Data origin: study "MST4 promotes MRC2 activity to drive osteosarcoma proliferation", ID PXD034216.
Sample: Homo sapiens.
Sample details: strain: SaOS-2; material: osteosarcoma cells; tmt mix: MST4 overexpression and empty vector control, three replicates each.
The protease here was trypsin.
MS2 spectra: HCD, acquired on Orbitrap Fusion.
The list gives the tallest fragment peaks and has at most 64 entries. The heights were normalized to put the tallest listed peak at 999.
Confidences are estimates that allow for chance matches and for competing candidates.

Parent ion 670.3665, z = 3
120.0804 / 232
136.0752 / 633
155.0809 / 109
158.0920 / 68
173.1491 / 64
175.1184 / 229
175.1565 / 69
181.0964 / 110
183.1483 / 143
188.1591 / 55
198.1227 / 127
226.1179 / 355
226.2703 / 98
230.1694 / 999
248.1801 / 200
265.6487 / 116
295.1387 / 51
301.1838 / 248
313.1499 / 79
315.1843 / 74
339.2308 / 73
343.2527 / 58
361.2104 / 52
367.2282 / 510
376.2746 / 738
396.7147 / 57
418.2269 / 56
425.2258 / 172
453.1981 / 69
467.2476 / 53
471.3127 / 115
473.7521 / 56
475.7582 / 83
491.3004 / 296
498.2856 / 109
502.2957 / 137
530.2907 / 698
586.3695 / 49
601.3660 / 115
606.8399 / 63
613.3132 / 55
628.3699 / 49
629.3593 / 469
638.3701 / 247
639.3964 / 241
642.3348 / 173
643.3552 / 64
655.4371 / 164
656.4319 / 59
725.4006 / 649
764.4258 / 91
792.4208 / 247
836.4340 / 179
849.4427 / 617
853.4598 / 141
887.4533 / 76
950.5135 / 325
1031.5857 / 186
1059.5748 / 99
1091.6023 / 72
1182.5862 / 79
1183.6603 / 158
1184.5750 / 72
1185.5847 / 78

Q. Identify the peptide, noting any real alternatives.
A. (+229.16)-HYVYGPLPQSFDK(+229.16) [0.99]

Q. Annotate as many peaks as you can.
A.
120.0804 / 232 imm(F)
136.0752 / 633 imm(Y)
155.0809 / 109 int GP
158.0920 / 68 unassigned
173.1491 / 64 unassigned
175.1184 / 229 unassigned
175.1565 / 69 unassigned
181.0964 / 110 unassigned
183.1483 / 143 unassigned
188.1591 / 55 unassigned
198.1227 / 127 int PQ-CO
226.1179 / 355 int PQ
226.2703 / 98 unassigned
230.1694 / 999 whole tag
248.1801 / 200 unassigned
265.6487 / 116 b2^2
295.1387 / 51 int PQS-H2O
301.1838 / 248 unassigned
313.1499 / 79 int PQS
315.1843 / 74 b3^2
339.2308 / 73 a1
343.2527 / 58 unassigned
361.2104 / 52 unassigned
367.2282 / 510 b1
376.2746 / 738 y1
396.7147 / 57 b4^2
418.2269 / 56 y5-H2O^2
425.2258 / 172 b5^2
453.1981 / 69 unassigned
467.2476 / 53 y6-NH3^2
471.3127 / 115 unassigned
473.7521 / 56 b6^2
475.7582 / 83 y6^2
491.3004 / 296 y2
498.2856 / 109 unassigned
502.2957 / 137 a2
530.2907 / 698 b2
586.3695 / 49 unassigned
601.3660 / 115 a3
606.8399 / 63 unassigned
613.3132 / 55 unassigned
628.3699 / 49 unassigned
629.3593 / 469 b3
638.3701 / 247 y3
639.3964 / 241 unassigned
642.3348 / 173 unassigned
643.3552 / 64 unassigned
655.4371 / 164 unassigned
656.4319 / 59 unassigned
725.4006 / 649 y4
764.4258 / 91 a4
792.4208 / 247 b4
836.4340 / 179 y5-NH3
849.4427 / 617 b5
853.4598 / 141 y5
887.4533 / 76 unassigned
950.5135 / 325 y6
1031.5857 / 186 a7
1059.5748 / 99 b7
1091.6023 / 72 unassigned
1182.5862 / 79 unassigned
1183.6603 / 158 unassigned
1184.5750 / 72 unassigned
1185.5847 / 78 unassigned